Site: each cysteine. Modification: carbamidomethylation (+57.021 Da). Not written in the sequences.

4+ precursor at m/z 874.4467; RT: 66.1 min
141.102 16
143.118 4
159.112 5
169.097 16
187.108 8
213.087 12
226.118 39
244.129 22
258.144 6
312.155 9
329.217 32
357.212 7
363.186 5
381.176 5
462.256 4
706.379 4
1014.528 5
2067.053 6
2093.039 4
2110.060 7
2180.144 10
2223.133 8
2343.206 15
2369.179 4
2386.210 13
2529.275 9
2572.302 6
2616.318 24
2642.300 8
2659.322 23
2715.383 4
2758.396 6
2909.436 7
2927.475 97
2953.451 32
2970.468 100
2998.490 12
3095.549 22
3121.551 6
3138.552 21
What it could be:
#1 VSGLPAPDVSWYLNGRPVQSDELHK(+43.01)MIVSEK | 0.40
Neutral mass: 3493.758 Da
Peaks accounted for: 2970.468 y25, 226.118 b3-18, 2953.451 y25-17, 329.217 a4, 2659.322 y22, 244.129 b3, 3138.552 y27, 169.097 b2-18, 2386.210 y20, 213.087 internal PD, 312.155 internal PDV, 2642.300 y22-17, 187.108 b2, 2223.133 y19, 357.212 b4, 2110.060 y18, 3121.551 y27-17, 2572.302 y21, 2758.396 y23, 258.144 y2-18, 381.176 internal PAPD, 363.186 y3, 1014.528 y8, 159.112 a2, 706.379 y6, 462.256 y4, 2369.179 y20-17, 2093.039 y18-17

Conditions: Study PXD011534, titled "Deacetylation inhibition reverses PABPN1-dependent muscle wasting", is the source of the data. The sample was prepared from Mus musculus. The study asks how reduced PABPN1 levels cause muscle wasting by comparing proteome and acetylome of mouse muscles expressing shRNA against PABPN1 with control muscles. Acetylated peptides were enriched with anti-acetyl-lysine beads and analysed alongside total proteomes. Conditions of this sample: genotype: PABPN1 knockdown (shRNA); extract: acetyl-lysine peptide enrichment. The digest was prepared with trypsin. The peptides were measured on Q Exactive.